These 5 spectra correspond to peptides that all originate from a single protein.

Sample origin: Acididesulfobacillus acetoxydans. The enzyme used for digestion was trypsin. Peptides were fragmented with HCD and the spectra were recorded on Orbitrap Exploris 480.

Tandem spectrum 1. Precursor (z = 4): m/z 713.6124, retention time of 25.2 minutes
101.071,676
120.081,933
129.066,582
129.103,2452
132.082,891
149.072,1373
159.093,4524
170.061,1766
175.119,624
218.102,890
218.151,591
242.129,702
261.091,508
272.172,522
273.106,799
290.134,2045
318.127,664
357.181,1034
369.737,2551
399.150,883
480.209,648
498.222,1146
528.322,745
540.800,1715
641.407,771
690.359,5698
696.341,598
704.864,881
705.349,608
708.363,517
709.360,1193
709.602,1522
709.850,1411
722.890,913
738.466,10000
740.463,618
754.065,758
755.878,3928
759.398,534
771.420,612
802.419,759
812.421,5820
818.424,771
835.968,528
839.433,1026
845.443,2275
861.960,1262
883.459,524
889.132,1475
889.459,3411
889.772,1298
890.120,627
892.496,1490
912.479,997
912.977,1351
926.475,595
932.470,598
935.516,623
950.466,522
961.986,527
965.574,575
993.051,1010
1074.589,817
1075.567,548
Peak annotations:
y1 +R	175.119
y2 +P	272.172
y4 +QK	528.322
y5 +L	641.407
y6 +P	738.466
y6(2+)	369.737
y8 +QV	965.574
y13(2+)	771.420
y16(2+) +SLK	935.516
y17(2+) +D	993.051
y18(2+) +Y	1074.589
y19(3+) +Q	759.398
y20(3+) +E	802.419
y21(3+) +E	845.443
y22(3+) +M	889.132
b2 +WM	318.127
a2	290.134
precursor-17(4+)	709.360
imm(Q)	101.071
imm(F)	120.081
imm(W)	159.093
y22(3+)+i	889.459
ID: WMEEQYDSLKEGKFDQVPLQKPR - near certain, 99%

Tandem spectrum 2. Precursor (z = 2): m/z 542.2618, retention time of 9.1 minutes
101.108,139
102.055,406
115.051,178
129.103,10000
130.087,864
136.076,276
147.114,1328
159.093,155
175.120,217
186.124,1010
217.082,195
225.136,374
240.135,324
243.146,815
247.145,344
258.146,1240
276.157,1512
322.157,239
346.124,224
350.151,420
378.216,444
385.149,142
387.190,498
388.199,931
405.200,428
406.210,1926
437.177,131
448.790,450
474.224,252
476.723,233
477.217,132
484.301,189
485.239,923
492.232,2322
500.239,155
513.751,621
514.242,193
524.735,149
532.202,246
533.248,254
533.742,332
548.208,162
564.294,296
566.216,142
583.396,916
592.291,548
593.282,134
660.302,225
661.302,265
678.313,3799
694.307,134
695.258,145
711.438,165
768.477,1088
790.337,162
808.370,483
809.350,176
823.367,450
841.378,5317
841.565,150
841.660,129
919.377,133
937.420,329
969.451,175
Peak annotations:
y1 +K	147.114
y2 +E	276.157
y3 +E	405.200
y4 +S	492.232
y5 +W	678.313
y6 +Y	841.378
y7(2+) +K	485.239
y8(2+) +G	513.751
b2 +GG	115.051
b3 +K	243.146
b4 +Y	406.210
b5 +W	592.291
b7 +SE	808.370
y1-18	129.103
y1-17	130.087
y2-18	258.146
y3-18	387.190
y4-18	474.224
y5-18	660.302
y6-18	823.367
y7-17(2+)	476.723
b3-18	225.136
b4-18	388.199
a4	378.216
a5	564.294
GK internal	186.124
SE internal	217.082
YW-28 internal	322.157
SEE internal	346.124
YW internal	350.151
imm(K)	101.108
imm(E)	102.055
imm(Y)	136.076
imm(W)	159.093
ID: GGKYWSEEK - near certain, 99%

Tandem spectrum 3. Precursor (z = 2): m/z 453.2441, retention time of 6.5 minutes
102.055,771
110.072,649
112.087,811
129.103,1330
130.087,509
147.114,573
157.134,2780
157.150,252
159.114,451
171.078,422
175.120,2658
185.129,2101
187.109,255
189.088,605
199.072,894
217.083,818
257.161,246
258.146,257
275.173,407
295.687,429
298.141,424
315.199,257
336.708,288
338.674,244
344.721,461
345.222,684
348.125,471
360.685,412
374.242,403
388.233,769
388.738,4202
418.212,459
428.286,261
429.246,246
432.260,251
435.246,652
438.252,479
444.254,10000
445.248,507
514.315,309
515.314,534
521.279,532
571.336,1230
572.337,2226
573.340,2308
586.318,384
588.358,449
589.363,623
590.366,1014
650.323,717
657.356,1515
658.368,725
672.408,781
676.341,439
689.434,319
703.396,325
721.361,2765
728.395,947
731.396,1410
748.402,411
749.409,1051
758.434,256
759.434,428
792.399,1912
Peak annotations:
y1 +K	147.114
y2 +Q	275.173
y3 +V	374.242
y4 +M(ox)	521.279
y5 +E	650.323
y6 +A	721.361
y7 +A	792.399
b2 +LA	185.129
y1-18	129.103
y1-17	130.087
y2-18	257.161
y2-17	258.146
y7-64	728.395
a2	157.134
AEM(ox) internal	348.125
imm(E)	102.055
ID: LAAEM(ox)VQK - near certain, 99%

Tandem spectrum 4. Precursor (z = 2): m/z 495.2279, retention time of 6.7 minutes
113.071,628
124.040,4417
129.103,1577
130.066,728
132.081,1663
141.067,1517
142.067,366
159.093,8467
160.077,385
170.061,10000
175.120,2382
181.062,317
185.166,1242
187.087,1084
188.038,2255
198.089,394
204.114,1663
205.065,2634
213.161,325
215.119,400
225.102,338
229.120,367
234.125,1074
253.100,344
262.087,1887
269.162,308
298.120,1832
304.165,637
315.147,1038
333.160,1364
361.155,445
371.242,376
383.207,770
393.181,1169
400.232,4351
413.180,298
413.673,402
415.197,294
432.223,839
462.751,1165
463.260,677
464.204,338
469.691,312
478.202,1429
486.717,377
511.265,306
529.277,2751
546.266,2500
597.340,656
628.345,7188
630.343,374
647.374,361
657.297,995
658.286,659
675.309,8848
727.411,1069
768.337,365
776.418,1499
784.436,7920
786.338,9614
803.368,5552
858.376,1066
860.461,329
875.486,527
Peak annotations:
y1 +R	175.120
y2 +E	304.165
y3 +Q	432.223
y4 +N	546.266
y5 +E	675.309
y6 +Q	803.368
b2 +WQ	315.147
y3-17	415.197
y5-18	657.297
y5-17	658.286
y6-17	786.338
y6-18(2+)	393.181
b2-17	298.120
precursor-17(2+)	486.717
imm(W)	159.093
ID: WQENQER - near certain, 99%
Probable second peptide in the scan: GM(ox)GVVEPQR (2+, m/z 494.75): b2 205.065, b3 262.087, b4 361.155, y3 400.232, y4 529.277, y5 628.345, y6 727.411, y7 784.436

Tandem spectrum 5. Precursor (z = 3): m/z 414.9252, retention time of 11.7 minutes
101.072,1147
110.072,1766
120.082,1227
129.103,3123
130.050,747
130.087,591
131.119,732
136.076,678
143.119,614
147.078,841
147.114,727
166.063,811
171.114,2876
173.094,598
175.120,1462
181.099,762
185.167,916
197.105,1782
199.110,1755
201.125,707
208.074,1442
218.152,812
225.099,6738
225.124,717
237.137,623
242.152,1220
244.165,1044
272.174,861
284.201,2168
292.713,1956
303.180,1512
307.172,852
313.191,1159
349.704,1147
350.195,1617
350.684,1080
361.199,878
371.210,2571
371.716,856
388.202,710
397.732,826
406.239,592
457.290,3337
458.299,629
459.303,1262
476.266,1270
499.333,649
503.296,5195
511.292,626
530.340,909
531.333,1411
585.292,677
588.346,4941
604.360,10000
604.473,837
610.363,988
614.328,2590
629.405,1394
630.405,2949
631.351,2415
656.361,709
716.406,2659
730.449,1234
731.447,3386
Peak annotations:
y1 +R	175.120
y2 +Q	303.180
y4 +SL	503.296
y5 +Q	631.351
b2(2+) +KK	129.103
b4 +EL	499.333
y5-17	614.328
y5-18(2+)	307.172
imm(Q)	101.072
ID: KKELLQSLQR - near certain, 99%

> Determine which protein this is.
CRISPR-associated protein APE2256 (DEACI_0431, A0A8S0WQR9).

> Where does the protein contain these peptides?
WQENQER (38-44), LAAEMVQK (94-101), GGKYWSEEK (279-287), KKELLQSLQR (290-299), WMEEQYDSLKEGKFDQVPLQKPR (371-393).

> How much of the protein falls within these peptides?
Together they cover 57 out of 394 residues (14%).